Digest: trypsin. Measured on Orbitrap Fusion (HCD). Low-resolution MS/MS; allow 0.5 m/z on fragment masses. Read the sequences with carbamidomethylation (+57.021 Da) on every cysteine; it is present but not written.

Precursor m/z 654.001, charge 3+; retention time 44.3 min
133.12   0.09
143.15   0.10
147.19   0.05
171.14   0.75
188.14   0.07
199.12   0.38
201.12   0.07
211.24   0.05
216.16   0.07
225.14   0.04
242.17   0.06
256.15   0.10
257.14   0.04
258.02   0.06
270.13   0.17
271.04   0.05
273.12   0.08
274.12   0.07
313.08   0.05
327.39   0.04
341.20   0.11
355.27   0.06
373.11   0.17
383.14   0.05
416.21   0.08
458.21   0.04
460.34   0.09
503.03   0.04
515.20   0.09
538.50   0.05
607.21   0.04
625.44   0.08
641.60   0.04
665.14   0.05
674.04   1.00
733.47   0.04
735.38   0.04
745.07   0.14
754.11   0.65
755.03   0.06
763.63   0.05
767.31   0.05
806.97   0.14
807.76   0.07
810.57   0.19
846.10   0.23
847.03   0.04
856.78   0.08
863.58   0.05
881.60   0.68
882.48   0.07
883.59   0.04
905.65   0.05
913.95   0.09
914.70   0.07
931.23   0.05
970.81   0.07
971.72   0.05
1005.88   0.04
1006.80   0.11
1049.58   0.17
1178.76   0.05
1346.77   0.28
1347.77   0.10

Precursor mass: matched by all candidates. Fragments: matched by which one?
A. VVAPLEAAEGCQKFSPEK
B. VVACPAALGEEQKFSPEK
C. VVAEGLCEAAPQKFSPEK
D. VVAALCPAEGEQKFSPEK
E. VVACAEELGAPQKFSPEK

D.

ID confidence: 0.99
Peaks accounted for: 674.04 y12^2 | 171.14 a2 | 881.60 y16^2 | 754.11 y13^2 | 199.12 b2 | 1346.77 y12 | 846.10 y15^2 | 810.57 y14^2 | 1049.58 y9 | 373.11 y3 | 270.13 b3 | 745.07 y13-H2O^2 | 341.20 b4 | 1347.77 y12 iso1 | 460.34 y4 | 625.44 y11^2 | 355.27 y3-H2O | 242.17 a3 | 931.23 y17^2 | 147.19 y1 | 863.58 y7 | 735.38 y6 | 607.21 y5 | 503.03 y13^3